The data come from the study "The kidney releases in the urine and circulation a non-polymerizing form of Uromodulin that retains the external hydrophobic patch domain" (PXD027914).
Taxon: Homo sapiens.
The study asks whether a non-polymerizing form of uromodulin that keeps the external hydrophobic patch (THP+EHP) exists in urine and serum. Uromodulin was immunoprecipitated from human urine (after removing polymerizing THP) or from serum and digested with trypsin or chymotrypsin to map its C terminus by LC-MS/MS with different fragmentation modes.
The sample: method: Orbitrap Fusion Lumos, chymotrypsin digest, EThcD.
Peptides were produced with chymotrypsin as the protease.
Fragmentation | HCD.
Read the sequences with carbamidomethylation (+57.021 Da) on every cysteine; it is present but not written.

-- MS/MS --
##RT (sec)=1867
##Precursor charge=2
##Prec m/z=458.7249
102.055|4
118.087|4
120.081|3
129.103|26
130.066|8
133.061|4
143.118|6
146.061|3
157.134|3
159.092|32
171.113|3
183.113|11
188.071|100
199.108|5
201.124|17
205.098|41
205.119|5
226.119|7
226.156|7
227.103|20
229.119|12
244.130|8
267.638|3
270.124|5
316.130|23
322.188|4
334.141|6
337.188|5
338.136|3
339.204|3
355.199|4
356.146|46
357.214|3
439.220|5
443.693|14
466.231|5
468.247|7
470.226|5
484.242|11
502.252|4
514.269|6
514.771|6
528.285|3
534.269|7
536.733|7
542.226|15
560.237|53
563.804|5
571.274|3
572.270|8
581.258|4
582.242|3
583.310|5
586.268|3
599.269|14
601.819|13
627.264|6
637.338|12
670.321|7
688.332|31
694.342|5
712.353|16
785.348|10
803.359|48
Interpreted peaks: 205.098: y1, 334.141: y2, 560.237: y4, 688.332: y5, 803.359: y6, 229.119: b2, 357.214: b3, 583.310: b5, 712.353: b6, 316.130: y2-H2O, 542.226: y4-H2O, 670.321: y5-H2O, 785.348: y6-H2O, 339.204: b3-H2O, 694.342: b6-H2O, 201.124: a2, 199.108: int(PE-CO), 226.156: int(KP), 227.103: int(PE), 244.130: int(DK), 337.188: int(KPE-H2O), 338.136: int(PEE-H2O), 355.199: int(KPE), 356.146: int(PEE), 470.226: int(DKPE), 484.242: int(KPEE), 102.055: imm. E, 159.092: imm. W
Leading candidate: LDKPEEW (99%)
Modified residues: none
Chemical formula: C42H61N9O14
Calculated monoisotopic mass: 915.4338 Da
Matched intensity: 57%
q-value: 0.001
Protein: Putative protein-lysine deacylase ABHD14B (ABHD14B, Q96IU4)
Neutral mass: 915.435 Da